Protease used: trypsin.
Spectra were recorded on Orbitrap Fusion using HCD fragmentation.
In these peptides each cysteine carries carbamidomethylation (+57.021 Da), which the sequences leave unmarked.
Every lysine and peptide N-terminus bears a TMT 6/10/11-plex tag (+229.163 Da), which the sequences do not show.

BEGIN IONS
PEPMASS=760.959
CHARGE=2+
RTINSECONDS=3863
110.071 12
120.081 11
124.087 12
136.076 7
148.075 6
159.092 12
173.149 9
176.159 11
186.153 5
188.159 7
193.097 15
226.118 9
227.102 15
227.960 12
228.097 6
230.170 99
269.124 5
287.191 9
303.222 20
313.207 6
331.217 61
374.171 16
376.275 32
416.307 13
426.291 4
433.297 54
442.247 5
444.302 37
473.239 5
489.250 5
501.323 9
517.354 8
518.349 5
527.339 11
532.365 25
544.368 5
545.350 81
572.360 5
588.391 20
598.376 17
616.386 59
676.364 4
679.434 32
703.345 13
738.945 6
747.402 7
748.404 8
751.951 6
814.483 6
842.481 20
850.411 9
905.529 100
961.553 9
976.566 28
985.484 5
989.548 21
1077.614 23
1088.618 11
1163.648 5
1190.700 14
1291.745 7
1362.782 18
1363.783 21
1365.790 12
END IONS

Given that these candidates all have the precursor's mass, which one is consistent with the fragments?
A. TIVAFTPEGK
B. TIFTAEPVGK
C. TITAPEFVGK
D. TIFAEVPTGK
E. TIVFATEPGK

C, i.e. TITAPEFVGK. Looking at matched b and y ions, we get 7 for A, 9 for B, 15 for C, 7 for D and 7 for E.

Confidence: 0.99
Assigned peaks: 376.275 is y1, 433.297 is y2, 532.365 is y3, 679.434 is y4, 905.529 is y6, 976.566 is y7, 1077.614 is y8, 1190.700 is y9, 331.217 is b1, 444.302 is b2, 545.350 is b3, 616.386 is b4, 842.481 is b6, 989.548 is b7, 1088.618 is b8, 426.291 is b2-H2O, 527.339 is b3-H2O, 598.376 is b4-H2O, 303.222 is a1, 416.307 is a2, 517.354 is a3, 588.391 is a4, 814.483 is a6, 961.553 is a7, 751.951 is precursor-H2O++, 227.102 is internal-PE, 374.171 is internal-PEF, 473.239 is internal-PEFV, 120.081 is immonium F, 230.170 is cleaved tag